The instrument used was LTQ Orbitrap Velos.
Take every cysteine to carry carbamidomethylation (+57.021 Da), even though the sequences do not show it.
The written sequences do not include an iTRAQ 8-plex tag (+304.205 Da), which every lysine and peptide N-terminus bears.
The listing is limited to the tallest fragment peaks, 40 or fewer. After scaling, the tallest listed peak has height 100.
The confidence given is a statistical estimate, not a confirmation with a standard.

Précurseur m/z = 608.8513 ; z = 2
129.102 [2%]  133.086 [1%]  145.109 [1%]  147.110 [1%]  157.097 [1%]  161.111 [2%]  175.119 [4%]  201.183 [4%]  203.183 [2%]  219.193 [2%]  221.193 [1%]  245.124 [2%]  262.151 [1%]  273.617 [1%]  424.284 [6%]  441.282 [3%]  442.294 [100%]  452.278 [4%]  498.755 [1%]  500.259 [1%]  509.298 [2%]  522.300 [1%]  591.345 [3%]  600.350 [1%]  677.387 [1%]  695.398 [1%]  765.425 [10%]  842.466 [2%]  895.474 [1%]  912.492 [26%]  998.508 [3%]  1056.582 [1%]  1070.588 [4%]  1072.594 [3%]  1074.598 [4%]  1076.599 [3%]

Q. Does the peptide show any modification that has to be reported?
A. No reportable modification.

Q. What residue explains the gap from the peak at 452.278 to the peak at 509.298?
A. It works out to 57.020, which fits glycine (G) (residue mass 57.021).

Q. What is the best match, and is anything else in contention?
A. FGVSFLSR
Match confidence: secure, 99%

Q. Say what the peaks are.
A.
ion	m/z
y(7)	765.43
a(1)	424.28
y(1)	175.12
b(1)	452.28
b(5)	842.47
b(2)	509.30
y(2)-NH3	245.12
b(4)	695.40
b(4)-H2O	677.39
y(4)	522.30
y(2)	262.15

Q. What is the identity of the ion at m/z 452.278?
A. The peak at m/z 452.278 is assigned to b(1), which represents the first residue (F), charge 1+.

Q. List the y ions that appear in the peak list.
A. y1, y2, y4 and y7.

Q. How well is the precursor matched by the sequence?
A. The theoretical value, m/z 608.8532, yields a relative error of -3.1 ppm.